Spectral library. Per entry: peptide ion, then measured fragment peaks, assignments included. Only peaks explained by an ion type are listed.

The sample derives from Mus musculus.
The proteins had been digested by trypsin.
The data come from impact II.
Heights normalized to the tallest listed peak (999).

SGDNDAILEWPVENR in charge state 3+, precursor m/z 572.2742
<pre>
m/z 175.120: 67 y1;
m/z 289.161: 107 y2;
m/z 345.105: 56 int DND;
m/z 418.210: 106 y3;
m/z 489.159: 87 b5;
m/z 517.276: 70 y4;
m/z 543.174: 62 b6-NH3;
m/z 560.196: 68 b6;
m/z 597.304: 66 y5-NH3;
m/z 614.324: 999 y5;
m/z 655.257: 67 b7-H2O;
m/z 673.285: 59 b7;
m/z 786.354: 67 b8;
m/z 800.399: 152 y6;
m/z 1042.530: 108 y8
</pre>
Assignment confidence: 0.99